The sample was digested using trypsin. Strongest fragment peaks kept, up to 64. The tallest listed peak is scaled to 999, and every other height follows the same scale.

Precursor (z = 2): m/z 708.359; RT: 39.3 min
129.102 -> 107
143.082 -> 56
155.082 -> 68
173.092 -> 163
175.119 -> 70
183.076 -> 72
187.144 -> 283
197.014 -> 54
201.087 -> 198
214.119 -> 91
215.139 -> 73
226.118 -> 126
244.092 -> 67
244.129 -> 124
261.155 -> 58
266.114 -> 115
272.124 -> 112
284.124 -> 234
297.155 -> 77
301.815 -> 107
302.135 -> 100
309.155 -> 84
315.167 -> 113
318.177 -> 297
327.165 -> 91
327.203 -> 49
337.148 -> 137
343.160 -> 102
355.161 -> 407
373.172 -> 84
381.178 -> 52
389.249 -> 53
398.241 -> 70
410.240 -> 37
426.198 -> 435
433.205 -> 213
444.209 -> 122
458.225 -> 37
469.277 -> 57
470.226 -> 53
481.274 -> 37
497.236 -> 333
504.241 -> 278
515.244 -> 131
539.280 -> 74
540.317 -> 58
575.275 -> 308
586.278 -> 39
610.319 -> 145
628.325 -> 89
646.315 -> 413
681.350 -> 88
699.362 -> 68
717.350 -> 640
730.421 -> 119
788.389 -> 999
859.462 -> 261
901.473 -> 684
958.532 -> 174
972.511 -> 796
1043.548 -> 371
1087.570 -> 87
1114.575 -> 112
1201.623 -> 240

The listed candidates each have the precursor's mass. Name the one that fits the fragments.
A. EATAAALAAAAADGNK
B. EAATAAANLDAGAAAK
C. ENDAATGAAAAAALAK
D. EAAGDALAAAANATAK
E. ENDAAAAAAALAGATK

A.

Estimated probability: 99%
Annotation: y9 = 788.39 | y11 = 972.51 | y10 = 901.47 | y8 = 717.35 | b5-H2O = 426.20 | y7 = 646.32 | b4-H2O = 355.16 | y12 = 1043.55 | b6-H2O = 497.24 | y6 = 575.28 | y3 = 318.18 | y5 = 504.24 | b3-H2O = 284.12 | y4 = 433.21 | b2 = 201.09 | a2 = 173.09 | b7-H2O = 610.32 | b6 = 515.24 | y2-NH3 = 244.13 | b5 = 444.21 | internal ATAA = 315.17 | y13 = 1114.58 | y1-H2O = 129.10 | b3 = 302.14 | internal AAA = 214.12 | b7 = 628.33 | b8-H2O = 681.35 | b4 = 373.17 | b2-H2O = 183.08 | b8 = 699.36 | internal ADG = 244.09 | y2 = 261.16 | internal AA = 143.08 | internal AAAL = 327.20